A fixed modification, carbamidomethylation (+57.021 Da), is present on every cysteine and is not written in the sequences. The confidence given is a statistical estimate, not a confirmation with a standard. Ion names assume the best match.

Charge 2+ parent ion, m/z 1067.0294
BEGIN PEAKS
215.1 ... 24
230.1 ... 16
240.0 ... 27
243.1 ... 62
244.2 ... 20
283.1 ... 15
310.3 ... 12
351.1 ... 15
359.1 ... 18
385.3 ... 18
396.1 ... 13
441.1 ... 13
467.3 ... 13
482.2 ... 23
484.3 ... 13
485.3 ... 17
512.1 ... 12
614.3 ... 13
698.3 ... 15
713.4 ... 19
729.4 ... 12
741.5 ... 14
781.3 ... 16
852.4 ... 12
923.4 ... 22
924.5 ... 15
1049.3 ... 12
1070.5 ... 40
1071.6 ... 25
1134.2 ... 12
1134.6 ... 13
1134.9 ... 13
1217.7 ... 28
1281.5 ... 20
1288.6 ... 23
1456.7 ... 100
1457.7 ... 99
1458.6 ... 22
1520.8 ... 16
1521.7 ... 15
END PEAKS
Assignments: y10 1134.6; y11 1281.5; y14 1520.8; b2 243.1; b4 485.3; b7 781.3; b8 852.4; b4-H2O 467.3; a2 215.1; y14 M+1 1521.7
Likeliest peptide: ELIEQPAAFFGGFFSGM[+15.9949]LR (0.90)
Modified residues: oxidation on M17
Monoisotopic mass: 2132.0401 Da
Error: +1.9 ppm
Intensity explained: 23%
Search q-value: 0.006
Source protein: Uncharacterized protein (Tery_2238, Q112V7)
Residues: 12-30
Protein's organism: Trichodesmium erythraeum
Observed mass: 2132.044 Da

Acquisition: The specimen is from Trichodesmium erythraeum IMS101. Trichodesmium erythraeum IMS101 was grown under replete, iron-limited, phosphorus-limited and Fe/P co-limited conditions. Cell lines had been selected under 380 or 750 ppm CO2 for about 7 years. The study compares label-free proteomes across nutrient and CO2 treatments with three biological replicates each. The sample: strain: IMS101. Digest: trypsin. Instrument | Orbitrap Fusion. The fragment scans are low resolution (about ±0.5 m/z).